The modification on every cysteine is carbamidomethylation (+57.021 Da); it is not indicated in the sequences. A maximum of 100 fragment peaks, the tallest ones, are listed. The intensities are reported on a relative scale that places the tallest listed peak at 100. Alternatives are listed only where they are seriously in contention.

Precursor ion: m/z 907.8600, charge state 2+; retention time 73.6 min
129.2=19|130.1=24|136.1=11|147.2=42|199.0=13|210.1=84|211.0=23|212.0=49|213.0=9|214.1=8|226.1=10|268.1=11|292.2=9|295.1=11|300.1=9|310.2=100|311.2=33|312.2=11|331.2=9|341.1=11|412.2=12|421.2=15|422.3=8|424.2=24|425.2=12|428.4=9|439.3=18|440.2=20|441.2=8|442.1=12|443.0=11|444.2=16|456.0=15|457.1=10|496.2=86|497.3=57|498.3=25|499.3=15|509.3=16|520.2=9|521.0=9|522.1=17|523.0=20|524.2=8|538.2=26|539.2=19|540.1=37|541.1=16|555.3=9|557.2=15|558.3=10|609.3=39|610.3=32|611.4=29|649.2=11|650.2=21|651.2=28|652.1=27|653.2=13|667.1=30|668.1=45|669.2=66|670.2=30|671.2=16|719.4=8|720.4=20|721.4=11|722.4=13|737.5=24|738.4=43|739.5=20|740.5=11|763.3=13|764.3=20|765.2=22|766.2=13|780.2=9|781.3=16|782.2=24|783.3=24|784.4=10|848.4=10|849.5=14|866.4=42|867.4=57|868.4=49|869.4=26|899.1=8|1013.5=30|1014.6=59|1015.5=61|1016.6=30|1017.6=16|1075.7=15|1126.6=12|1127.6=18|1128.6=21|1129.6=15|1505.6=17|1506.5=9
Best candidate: M(ox)HSGEKPYECSECGK [0.75]; or M(ox)FECSECEESFSKK picked at isotope +1 [0.20]
More than one sequence is compatible with the scan.
Interpreted peaks (best match):
130.1  y1-NH3
136.1  imm. Y
147.2  y1
540.1  b5-H2O
541.1  b5-H2O 13C
668.1  b6-H2O
669.2  b6-NH3
670.2  b6-NH3 13C
722.4  y12++ or y6-H2O
783.3  b7
784.4  b7 13C
899.1  parent-H2O++

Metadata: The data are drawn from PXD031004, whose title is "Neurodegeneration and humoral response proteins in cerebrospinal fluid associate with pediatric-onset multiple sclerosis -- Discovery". Organism(s): Homo sapiens. Sample details: material: cerebrospinal fluid; time: first demyelinating attack. Proteins were proteolysed with trypsin. The peptides were measured on Orbitrap Fusion. Fragments were measured at unit resolution, so match them within 0.5 m/z.